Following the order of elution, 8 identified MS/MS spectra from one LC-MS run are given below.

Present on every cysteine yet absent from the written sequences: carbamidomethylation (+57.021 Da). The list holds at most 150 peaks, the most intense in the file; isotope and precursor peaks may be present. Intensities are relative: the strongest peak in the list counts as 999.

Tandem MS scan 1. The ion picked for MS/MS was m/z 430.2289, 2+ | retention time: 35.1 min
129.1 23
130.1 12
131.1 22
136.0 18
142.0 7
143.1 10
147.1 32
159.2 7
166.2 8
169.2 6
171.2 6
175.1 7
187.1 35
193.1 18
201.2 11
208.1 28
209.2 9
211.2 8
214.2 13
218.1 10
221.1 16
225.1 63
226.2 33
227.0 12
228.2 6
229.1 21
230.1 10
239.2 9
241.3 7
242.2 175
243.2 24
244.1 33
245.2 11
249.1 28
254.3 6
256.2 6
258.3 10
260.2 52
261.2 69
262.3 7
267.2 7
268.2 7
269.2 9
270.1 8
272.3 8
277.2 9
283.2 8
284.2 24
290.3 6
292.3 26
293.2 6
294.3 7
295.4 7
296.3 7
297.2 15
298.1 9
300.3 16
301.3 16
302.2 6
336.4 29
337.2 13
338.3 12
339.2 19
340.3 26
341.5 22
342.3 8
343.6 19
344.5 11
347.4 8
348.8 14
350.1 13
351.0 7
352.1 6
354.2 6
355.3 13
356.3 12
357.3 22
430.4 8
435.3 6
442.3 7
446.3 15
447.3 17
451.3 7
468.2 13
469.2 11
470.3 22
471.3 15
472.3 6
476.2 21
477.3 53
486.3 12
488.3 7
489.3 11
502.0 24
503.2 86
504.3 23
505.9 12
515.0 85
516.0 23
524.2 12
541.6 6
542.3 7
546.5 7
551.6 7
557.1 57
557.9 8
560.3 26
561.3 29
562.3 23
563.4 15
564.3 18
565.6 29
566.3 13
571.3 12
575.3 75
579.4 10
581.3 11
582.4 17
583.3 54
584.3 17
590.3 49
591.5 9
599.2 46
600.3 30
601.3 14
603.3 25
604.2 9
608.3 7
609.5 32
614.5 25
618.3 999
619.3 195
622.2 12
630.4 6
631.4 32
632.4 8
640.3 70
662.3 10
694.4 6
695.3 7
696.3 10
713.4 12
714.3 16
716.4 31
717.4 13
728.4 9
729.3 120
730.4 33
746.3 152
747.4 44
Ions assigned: 147.1: y1 +K | 261.2: y2 +N | 503.2: y4 +LE | 618.3: y5 +D | 746.3: y6 +Q | 242.2: b2 +IQ | 470.3: b4 +DL | 129.1: y1-H2O | 244.1: y2-NH3 | 729.3: y6-NH3 | 225.1: b2-NH3 | 504.3: y4 isotope | 619.3: y5 isotope | 730.4: y6-NH3 isotope | 747.4: y6 isotope
Best candidate: IQDLENK, 0.99
Theoretical neutral mass: 858.4447 Da
Error: -1.7 ppm
Explained intensity: 48%
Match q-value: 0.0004
Protein's organism: Bdellovibrio bacteriovorus

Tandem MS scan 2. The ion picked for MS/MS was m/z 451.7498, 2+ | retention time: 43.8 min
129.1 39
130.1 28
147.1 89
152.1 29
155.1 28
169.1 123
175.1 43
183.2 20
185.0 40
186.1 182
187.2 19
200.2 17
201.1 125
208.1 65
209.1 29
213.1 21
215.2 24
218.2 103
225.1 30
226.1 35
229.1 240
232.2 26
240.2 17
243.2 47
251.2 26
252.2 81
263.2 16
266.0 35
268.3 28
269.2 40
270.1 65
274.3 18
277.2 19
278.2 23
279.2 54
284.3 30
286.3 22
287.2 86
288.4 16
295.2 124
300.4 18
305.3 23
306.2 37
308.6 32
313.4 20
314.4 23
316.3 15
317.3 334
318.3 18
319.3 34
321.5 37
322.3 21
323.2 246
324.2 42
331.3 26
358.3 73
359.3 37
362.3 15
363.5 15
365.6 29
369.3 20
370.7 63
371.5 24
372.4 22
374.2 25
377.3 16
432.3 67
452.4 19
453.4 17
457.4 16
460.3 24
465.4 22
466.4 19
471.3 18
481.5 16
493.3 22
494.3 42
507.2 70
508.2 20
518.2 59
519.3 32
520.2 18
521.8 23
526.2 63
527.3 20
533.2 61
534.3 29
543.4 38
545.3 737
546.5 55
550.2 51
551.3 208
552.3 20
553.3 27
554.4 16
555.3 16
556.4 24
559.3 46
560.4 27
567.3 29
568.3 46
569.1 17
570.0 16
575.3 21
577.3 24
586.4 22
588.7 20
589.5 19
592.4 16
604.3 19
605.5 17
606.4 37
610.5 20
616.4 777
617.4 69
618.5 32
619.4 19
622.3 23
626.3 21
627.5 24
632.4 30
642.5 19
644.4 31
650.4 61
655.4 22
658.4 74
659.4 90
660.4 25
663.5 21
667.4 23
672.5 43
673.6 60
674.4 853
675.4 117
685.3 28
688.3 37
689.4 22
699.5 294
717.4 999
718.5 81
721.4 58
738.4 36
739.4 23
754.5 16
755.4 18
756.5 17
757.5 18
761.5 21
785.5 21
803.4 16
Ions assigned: 147.1: y1 +K | 218.2: y2 +A | 317.3: y3 +V | 432.3: y4 +D | 545.3: y5 +L | 616.4: y6 +A | 717.4: y7 +T | 186.1: b2 +GQ | 287.2: b3 +T | 358.3: b4 +A | 586.4: b6 +LD | 685.3: b7 +V | 201.1: y2-NH3 | 699.5: y7-H2O | 169.1: b2-NH3 | 269.2: b3-H2O | 270.1: b3-NH3 | 568.3: b6-H2O | 667.4: b7-H2O | 738.4: b8-H2O | 546.5: y5 isotope | 617.4: y6 isotope | 718.5: y7 isotope
Best candidate: GQTALDVAK, 0.99
Theoretical neutral mass: 901.4869 Da
Error: -2.0 ppm
Explained intensity: 46%
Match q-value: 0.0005
Protein's organism: Bdellovibrio bacteriovorus

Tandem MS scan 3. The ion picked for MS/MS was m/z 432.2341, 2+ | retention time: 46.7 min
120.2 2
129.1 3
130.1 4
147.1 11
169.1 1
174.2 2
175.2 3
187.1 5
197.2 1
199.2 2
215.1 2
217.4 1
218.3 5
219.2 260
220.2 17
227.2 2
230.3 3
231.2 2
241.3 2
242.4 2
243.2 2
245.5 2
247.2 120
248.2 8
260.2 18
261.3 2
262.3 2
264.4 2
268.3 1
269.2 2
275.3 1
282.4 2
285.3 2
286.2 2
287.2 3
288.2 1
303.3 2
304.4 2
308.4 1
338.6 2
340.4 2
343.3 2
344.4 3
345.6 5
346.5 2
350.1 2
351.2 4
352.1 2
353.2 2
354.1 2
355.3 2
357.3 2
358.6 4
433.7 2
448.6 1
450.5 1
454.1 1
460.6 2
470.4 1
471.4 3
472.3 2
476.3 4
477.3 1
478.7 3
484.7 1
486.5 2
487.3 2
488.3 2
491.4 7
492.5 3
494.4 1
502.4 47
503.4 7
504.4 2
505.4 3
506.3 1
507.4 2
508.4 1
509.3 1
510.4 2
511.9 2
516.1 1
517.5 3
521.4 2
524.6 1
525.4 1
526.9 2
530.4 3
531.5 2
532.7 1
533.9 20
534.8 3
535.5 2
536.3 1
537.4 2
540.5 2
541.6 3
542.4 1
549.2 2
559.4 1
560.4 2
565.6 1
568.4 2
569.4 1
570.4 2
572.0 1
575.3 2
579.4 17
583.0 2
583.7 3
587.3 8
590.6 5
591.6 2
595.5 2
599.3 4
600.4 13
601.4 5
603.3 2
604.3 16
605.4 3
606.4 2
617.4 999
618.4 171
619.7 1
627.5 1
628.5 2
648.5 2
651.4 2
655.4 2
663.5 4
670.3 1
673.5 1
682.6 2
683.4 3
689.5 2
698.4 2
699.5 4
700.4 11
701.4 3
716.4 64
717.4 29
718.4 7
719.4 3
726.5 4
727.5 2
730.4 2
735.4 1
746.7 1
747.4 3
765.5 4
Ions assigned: 502.4: y4 | 617.4: y5 +D | 716.4: y6 +V | 247.2: b2 +FV | 717.4: b6 | 219.2: a2 | 503.4: y4 isotope | 618.4: y5 isotope | 718.4: b6 isotope
Best candidate: FVDNQLK, 0.99
Theoretical neutral mass: 862.4549 Da
Error: -1.4 ppm
Explained intensity: 80%
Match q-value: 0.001

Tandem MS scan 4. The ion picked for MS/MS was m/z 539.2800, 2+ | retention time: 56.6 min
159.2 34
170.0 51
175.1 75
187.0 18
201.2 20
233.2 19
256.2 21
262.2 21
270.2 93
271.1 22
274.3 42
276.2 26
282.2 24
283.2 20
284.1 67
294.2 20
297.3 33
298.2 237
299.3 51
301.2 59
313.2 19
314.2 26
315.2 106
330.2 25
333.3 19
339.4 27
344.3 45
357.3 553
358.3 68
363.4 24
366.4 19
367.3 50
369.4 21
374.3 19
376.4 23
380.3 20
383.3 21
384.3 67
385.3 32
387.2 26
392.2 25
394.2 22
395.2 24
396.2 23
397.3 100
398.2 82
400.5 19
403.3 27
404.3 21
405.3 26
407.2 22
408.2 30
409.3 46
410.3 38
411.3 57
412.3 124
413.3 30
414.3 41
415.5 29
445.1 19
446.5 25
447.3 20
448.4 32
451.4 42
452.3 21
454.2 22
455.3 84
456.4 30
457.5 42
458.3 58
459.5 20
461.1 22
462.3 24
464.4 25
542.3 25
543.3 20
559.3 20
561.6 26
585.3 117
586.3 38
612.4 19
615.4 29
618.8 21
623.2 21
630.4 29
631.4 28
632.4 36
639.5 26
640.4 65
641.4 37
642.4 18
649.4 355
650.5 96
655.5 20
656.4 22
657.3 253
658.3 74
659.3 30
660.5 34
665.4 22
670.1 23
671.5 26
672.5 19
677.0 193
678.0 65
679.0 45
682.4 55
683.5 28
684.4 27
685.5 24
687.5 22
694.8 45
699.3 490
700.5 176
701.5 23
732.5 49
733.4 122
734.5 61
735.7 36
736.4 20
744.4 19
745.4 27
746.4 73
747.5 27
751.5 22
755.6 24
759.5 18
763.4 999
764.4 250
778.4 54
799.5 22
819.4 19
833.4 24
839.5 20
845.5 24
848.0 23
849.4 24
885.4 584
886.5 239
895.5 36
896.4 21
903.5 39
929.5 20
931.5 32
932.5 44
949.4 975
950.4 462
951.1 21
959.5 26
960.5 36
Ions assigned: 175.1: y1 +R | 649.4: y5 | 763.4: y6 +N | 949.4: y7 +W | 315.2: b2 +KW | 542.3: b4 +NI | 657.3: b5 +D | 903.5: b7 +M[Oxidation]V | 745.4: y6-H2O | 297.3: b2-H2O | 298.2: b2-NH3 | 411.3: b3-H2O | 412.3: b3-NH3 | 885.4: b7-H2O | 413.3: b3-NH3 isotope | 650.5: y5 isotope | 658.3: b5 isotope | 764.4: y6 isotope | 886.5: b7-H2O isotope | 950.4: y7 isotope
Best candidate: KWNIDM[Oxidation]VR, 0.99
Theoretical neutral mass: 1076.5437 Da
Error: +1.6 ppm
Explained intensity: 47%
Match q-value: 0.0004
Protein's organism: Bdellovibrio bacteriovorus

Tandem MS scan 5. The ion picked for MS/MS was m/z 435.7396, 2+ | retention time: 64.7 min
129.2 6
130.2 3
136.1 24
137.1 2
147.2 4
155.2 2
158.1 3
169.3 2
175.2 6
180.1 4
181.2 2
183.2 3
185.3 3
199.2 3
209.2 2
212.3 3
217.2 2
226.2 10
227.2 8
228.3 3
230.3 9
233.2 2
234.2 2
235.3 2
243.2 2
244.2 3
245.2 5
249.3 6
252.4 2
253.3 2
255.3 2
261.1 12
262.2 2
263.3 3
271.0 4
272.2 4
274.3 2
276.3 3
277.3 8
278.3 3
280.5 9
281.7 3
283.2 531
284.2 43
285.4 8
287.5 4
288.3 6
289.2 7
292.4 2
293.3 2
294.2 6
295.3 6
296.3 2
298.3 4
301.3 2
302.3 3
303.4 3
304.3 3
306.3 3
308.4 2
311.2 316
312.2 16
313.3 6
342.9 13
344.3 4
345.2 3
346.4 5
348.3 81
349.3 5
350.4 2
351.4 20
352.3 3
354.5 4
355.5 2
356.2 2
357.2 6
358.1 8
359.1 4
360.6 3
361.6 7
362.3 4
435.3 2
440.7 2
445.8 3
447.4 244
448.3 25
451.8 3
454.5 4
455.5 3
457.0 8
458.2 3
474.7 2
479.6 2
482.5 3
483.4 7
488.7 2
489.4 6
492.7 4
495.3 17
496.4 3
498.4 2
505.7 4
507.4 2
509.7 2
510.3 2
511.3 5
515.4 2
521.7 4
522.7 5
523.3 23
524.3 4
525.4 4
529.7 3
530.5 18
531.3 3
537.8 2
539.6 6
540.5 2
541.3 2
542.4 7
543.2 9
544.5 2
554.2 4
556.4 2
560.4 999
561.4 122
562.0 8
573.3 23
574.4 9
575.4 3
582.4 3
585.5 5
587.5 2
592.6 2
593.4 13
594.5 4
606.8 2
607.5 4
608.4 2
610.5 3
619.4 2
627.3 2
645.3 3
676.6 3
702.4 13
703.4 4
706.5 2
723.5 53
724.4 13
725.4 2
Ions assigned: 348.3: y3 +SNK | 447.4: y4 +V | 560.4: y5 +I | 723.5: y6 +Y | 311.2: b2 +FY | 523.3: b4 +IV | 283.2: a2 | 136.1: imm Y | 448.3: y4 isotope | 524.3: b4 isotope | 561.4: y5 isotope
Best candidate: FYIVSNK, 0.99
Theoretical neutral mass: 869.4647 Da
Error: -0.1 ppm
Explained intensity: 78%
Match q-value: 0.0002
Protein's organism: Bdellovibrio bacteriovorus

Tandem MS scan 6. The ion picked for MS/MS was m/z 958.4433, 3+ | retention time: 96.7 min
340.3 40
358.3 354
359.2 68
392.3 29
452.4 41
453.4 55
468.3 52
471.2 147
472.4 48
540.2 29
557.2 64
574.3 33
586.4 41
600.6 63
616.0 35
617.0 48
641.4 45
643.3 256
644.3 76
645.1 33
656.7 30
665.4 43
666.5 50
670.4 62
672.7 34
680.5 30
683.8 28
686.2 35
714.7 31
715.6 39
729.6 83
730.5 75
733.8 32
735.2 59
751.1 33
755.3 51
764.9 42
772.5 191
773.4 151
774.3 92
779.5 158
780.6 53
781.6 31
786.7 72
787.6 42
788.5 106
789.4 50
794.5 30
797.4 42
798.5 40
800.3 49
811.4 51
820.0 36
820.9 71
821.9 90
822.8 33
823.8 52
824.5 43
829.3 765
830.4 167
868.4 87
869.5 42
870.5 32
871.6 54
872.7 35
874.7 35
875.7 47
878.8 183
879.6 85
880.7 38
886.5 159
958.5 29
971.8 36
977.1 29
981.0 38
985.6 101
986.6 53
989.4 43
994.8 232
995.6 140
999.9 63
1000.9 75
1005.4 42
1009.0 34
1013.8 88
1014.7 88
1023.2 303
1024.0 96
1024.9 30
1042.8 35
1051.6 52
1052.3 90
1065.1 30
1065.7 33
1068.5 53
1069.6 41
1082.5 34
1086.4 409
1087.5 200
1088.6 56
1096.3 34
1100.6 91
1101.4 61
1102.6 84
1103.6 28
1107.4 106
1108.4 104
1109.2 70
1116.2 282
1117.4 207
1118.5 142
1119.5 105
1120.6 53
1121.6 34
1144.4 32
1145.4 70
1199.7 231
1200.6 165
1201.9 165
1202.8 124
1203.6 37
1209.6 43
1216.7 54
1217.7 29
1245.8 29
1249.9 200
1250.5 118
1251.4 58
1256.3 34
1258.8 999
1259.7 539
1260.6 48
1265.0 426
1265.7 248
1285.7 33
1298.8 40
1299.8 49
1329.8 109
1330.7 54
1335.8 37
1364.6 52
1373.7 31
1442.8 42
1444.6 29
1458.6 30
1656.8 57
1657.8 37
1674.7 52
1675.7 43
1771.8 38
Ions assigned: 358.3: y4 | 471.2: y5 +L | 586.4: y6 +D | 643.3: y7 +G | 772.5: y8 +E | 829.3: y9 +G | 886.5: y10 +G | 1086.4: y12 +EA | 1199.7: y13 +I | 1298.8: y14 +V | 878.8: y18^2 | 1265.0: y25^2 | 788.5: b14^2 | 1674.7: b15 +V | 994.8: b18^2 +IEA | 1023.2: b19^2 +G | 1051.6: b20^2 +G | 1116.2: b21^2 +E | 1201.9: b23^2 +GD | 1258.8: b24^2 +L | 453.4: y5-H2O | 868.4: y10-H2O | 1100.6: b10-H2O | 1444.6: b13-H2O | 779.5: b14-H2O^2 | 1656.8: b15-H2O | 985.6: b18-H2O^2 | 359.2: y4 isotope | 472.4: y5 isotope | 644.3: y7 isotope | 830.4: y9 isotope | 869.5: y10-H2O isotope | 1087.5: y12 isotope | 1200.6: y13 isotope | 1675.7: b15 isotope
Best candidate: ESEPSESESRPSCLVIEAGGEGDLPGGK, 0.99
Theoretical neutral mass: 2872.3033 Da
Error: +1.7 ppm
Explained intensity: 49%
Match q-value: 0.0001
Protein's organism: Bdellovibrio bacteriovorus

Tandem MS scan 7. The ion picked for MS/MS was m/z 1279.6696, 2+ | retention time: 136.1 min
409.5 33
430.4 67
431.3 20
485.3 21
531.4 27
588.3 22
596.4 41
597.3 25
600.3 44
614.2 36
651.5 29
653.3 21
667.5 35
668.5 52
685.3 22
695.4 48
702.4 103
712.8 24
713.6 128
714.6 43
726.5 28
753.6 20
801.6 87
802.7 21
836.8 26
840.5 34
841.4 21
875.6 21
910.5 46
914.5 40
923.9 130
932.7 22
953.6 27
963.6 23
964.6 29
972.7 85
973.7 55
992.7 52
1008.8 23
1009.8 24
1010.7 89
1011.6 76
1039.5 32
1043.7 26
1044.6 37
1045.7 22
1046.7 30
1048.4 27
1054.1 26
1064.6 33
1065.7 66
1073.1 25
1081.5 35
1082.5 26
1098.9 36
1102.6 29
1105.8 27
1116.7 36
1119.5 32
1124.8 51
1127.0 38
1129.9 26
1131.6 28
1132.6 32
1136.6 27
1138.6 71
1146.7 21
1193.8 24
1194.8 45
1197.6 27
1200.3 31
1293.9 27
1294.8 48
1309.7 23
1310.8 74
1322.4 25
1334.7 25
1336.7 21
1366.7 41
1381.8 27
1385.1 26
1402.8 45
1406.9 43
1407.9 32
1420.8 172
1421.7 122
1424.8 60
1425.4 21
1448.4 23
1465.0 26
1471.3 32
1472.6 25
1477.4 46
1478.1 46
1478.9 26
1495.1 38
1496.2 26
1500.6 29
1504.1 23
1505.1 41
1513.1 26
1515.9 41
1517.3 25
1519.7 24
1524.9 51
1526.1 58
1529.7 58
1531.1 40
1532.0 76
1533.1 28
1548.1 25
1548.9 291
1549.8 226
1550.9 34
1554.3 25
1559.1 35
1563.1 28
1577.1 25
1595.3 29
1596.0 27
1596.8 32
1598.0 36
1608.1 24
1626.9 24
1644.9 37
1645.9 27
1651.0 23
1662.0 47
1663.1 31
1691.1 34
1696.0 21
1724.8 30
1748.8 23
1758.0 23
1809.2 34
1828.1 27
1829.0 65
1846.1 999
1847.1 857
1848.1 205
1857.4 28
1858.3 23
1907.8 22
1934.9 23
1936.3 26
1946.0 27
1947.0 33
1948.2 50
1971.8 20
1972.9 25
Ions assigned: 430.4: y3 +PWK | 531.4: y4 +T | 588.3: y5 +G | 702.4: y6 +N | 801.6: y7 +V | 1043.7: y9 +EI | 1420.8: y12 +FTE | 1548.9: y13 +Q | 1662.0: y14 +I | 1846.1: y16 +PS | 923.9: y16^2 | 485.3: b4 | 713.6: b6 +EV | 1010.7: b9 +PSI | 1138.6: b10 +Q | 1515.9: b13 +FTE | 1758.0: b15 +EI | 1402.8: y12-H2O | 1828.1: y16-H2O | 596.4: b5-H2O | 695.4: b6-H2O | 992.7: b9-H2O | 1626.9: b14-H2O | 431.3: y3 isotope | 714.6: b6 isotope | 802.7: y7 isotope | 1421.7: y12 isotope | 1549.8: y13 isotope | 1663.1: y14 isotope | 1847.1: y16 isotope
Best candidate: EIIEEVPSIQFTEEIVNGTPWK, 0.90
Theoretical neutral mass: 2557.2952 Da
Error: +11.5 ppm
Explained intensity: 48%
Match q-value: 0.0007
Protein's organism: Bdellovibrio bacteriovorus

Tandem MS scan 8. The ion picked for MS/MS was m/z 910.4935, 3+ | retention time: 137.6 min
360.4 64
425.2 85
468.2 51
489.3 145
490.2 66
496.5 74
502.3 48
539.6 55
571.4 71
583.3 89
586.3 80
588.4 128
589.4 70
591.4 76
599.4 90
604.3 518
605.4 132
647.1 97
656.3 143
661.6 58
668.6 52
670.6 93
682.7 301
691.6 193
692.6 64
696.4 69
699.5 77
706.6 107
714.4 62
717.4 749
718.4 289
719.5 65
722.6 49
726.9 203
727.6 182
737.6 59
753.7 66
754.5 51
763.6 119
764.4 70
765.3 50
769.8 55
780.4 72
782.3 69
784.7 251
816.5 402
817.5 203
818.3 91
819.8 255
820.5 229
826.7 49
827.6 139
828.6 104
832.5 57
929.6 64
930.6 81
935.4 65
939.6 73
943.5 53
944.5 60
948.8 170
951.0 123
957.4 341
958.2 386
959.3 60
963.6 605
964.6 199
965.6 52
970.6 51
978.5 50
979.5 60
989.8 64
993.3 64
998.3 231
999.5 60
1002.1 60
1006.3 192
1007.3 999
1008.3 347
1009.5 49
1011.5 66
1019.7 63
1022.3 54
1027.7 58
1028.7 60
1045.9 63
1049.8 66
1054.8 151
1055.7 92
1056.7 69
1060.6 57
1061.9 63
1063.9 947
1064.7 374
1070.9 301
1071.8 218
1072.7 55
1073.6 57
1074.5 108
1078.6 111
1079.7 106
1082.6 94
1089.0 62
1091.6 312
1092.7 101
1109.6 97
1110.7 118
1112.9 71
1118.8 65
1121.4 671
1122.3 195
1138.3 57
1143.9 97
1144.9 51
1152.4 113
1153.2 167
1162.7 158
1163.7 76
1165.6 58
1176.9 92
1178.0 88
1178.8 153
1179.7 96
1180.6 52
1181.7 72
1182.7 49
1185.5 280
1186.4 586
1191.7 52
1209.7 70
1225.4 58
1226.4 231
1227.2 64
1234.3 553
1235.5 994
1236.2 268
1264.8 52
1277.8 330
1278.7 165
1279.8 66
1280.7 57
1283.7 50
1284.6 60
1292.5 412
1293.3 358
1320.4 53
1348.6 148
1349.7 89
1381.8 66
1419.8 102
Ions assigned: 489.3: y4 | 604.3: y5 +D | 717.4: y6 +L | 816.5: y7 +V | 963.6: y8 +F | 1091.6: y9 +Q | 1162.7: y10 +A | 1277.8: y11 +D | 1348.6: y12 +A | 1419.8: y13 +A | 496.5: b4 | 706.6: b6 +PL | 1078.6: b9 +WAD | 1209.7: b10 +M | 1381.8: b12 +TA | 691.6: b12^2 | 726.9: b13^2 +A | 784.7: b14^2 +D | 957.4: b17^2 +AQF | 1007.3: b18^2 +V | 1063.9: b19^2 +L | 1121.4: b20^2 +D | 1235.5: b22^2 +EV | 1292.5: b23^2 +N | 586.3: y5-H2O | 1073.6: y9-H2O | 1074.5: y9-NH3 | 1191.7: b10-H2O | 998.3: b18-H2O^2 | 1054.8: b19-H2O^2 | 1226.4: b22-H2O^2 | 718.4: y6 isotope | 817.5: y7 isotope | 964.6: y8 isotope | 1092.7: y9 isotope | 1163.7: y10 isotope | 1278.7: y11 isotope | 1349.7: y12 isotope
Best candidate: LLRLPLWADMTAADAQFVLDEVNK, 0.90
Theoretical neutral mass: 2728.4258 Da
Error: +12.0 ppm
Explained intensity: 47%
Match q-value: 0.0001
Protein's organism: Bdellovibrio bacteriovorus

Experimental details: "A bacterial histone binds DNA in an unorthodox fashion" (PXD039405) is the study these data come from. Proteins were digested with trypsin. Fragmentation was done with CID. Fragment tolerance: 0.5 m/z.